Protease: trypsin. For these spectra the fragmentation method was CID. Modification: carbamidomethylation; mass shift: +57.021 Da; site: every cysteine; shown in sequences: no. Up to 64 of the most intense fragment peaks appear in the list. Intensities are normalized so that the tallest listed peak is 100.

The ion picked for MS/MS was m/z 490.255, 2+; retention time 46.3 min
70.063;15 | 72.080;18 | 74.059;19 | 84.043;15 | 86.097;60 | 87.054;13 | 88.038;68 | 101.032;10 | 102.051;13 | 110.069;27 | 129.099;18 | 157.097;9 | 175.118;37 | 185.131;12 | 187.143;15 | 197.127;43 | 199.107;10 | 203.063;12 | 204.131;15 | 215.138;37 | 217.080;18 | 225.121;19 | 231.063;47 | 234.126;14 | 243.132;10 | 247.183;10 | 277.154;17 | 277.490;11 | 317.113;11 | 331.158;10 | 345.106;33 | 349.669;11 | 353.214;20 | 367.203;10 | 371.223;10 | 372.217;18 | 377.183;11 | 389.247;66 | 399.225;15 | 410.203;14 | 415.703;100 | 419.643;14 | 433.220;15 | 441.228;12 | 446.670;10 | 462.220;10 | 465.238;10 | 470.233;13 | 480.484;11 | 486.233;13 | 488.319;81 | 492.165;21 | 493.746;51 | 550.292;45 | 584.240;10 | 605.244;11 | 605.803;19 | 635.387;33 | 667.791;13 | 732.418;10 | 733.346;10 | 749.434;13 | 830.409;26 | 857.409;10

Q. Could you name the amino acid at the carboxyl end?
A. Arginine, i.e. R.

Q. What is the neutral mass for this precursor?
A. Using (m/z − 1.00728) × 2, the mass is 978.495 Da.

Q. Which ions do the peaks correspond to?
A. 488.319 = y4, 88.038 = a1, 389.247 = y3, 86.097 = immonium L/I, 231.063 = b2, 175.118 = y1, 345.106 = b3, 635.387 = y5, 492.165 = b4, 74.059 = immonium T, 72.080 = immonium V, 372.217 = y3-17, 749.434 = y6, 87.054 = immonium N, 203.063 = a2, 317.113 = a3, 732.418 = y6-17

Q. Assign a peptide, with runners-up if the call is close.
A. DDNFVTIR
ID confidence: very likely, 90%

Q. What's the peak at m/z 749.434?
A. m/z 749.434 is labelled y6, which refers to the last 6 residues (NFVTIR), charge 1+.

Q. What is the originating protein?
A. Ca2+-transporting ATPase (BM92_04550, M0J568), residues 689 to 696 (other genes whose proteins hold it: 1).

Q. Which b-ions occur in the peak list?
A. b2, b3 and b4.

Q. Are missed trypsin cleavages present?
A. Zero.